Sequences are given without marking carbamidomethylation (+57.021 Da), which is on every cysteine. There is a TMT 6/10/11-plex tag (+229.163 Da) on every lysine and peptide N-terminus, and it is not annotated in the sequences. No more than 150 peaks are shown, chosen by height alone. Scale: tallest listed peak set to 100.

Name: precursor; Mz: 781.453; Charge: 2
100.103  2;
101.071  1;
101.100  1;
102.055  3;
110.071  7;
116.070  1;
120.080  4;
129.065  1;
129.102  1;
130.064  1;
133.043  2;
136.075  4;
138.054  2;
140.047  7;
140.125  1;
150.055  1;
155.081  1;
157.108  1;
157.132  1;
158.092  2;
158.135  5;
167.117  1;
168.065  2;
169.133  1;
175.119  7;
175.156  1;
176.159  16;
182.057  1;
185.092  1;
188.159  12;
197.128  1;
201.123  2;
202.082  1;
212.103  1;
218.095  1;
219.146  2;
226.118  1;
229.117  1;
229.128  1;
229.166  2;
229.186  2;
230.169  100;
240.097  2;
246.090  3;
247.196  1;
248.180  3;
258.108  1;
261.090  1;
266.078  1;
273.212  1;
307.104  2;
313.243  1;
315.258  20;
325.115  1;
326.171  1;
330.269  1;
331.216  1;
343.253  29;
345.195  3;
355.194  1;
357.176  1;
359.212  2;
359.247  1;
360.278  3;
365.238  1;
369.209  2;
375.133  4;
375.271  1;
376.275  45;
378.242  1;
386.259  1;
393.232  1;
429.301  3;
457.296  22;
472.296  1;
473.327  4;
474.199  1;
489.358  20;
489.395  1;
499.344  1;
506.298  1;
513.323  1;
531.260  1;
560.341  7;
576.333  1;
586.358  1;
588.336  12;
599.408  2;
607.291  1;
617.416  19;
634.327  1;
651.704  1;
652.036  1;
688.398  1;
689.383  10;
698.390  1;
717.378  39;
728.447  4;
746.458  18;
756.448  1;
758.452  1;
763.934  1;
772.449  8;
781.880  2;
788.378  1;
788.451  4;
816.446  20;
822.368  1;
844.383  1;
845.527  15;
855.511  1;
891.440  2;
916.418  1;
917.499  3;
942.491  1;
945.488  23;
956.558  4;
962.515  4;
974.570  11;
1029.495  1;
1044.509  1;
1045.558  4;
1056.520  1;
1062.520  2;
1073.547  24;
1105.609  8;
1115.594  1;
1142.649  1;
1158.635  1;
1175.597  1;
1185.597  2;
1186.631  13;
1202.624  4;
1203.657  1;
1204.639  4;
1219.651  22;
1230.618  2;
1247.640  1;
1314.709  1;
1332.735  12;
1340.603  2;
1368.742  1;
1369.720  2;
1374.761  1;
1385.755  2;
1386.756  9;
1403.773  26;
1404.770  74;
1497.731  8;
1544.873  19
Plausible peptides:
1) LNMEVEQLK - 99%
Monoisotopic mass: 1560.8951 Da | Cleavages seen: 8 of 8 | Protein: Protein zwilch (NEMVEDRAFT_v1g246928, A7SRF7) | Taxon: Nematostella vectensis | Observed mass: 1560.891 Da
Fragment assignments:
- immonium Q, 101.071
- immonium E, 102.055
- int EV-CO, 201.123
- int NM-CO, 218.095
- int EV, 229.117
- intact tag, 230.169
- int EQ-H2O, 240.097
- int NM, 246.090
- int EQ, 258.108
- int ME, 261.090
- a1, 315.258
- b1, 343.253
- int VEQ, 357.176
- y1-NH3, 359.247
- int NME, 375.133
- y1, 376.275
- a2, 429.301
- b2, 457.296
- int NMEV, 474.199
- y2, 489.358
- a3, 560.341
- b3, 588.336
- y3-H2O, 599.408
- y3, 617.416
- a4, 689.383
- b4, 717.378
- y4-H2O, 728.447
- y4, 746.458
- precursor-H2O²⁺, 772.449
- a5, 788.451
- b5, 816.446
- y5, 845.527
- a6, 917.499
- b6, 945.488
- y6-H2O, 956.558
- y6, 974.570
- a7, 1045.558
- b7-NH3, 1056.520
- b7, 1073.547
- y7, 1105.609
- a8, 1158.635
- b8, 1186.631
- y8-NH3, 1202.624
- y8, 1219.651

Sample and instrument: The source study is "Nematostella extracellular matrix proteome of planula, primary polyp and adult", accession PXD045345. Sample species: Nematostella vectensis. The sample: material: decellularized mesoglea (extracellular matrix). The enzyme used for digestion was trypsin. These spectra were measured on Q Exactive.